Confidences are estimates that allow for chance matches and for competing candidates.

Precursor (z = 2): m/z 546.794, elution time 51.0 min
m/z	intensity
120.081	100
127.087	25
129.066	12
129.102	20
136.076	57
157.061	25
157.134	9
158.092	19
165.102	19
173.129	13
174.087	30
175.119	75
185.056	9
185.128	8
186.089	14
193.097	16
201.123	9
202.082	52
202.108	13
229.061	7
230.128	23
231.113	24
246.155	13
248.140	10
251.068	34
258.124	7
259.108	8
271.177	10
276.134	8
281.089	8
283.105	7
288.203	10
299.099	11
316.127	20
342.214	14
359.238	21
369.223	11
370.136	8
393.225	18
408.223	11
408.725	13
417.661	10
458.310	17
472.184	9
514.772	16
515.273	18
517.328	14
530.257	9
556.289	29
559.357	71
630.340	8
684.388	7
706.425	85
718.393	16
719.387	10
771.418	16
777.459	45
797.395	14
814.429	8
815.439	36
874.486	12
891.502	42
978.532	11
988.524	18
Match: NSNAFTVAIR (99%)
Monoisotopic mass: 1091.5724 Da
Protein: dihydropyrimidinase (PTSG_03979, F2U7F5)
Species: Salpingoeca rosetta
Observed mass: 1091.573 Da
Order not shown by the fragments: none
Assigned peaks: 120.08 is imm(F), 706.43 is y(6), 175.12 is y(1), 559.36 is y(5), 202.08 is b(2), 777.46 is y(7), 891.50 is y(8), 174.09 is a(2), 359.24 is y(3), 316.13 is b(3), 158.09 is y(1)-17, 458.31 is y(4), 186.09 is NA internal, 342.21 is y(3)-17, 173.13 is TV-28 internal, 874.49 is y(8)-17, 299.10 is b(3)-17, 978.53 is y(9), 271.18 is y(2)-17, 288.20 is y(2), 201.12 is TV internal, 185.06 is b(2)-17, 157.13 is AI-28 internal, 370.14 is b(4)-17, 185.13 is AI internal

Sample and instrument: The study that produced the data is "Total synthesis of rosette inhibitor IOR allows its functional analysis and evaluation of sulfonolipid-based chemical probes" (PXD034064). Photoaffinity probe (7.5 µM) labelling with UV crosslinking, then click chemistry to biotin-TAMRA. Streptavidin enrichment with on-bead trypsin/Lys-C digestion, or in-gel digestion. Nano-LC on a 50 cm C18 column, DDA on Q Exactive Plus/HF. Proteins were subjected to digestion with trypsin.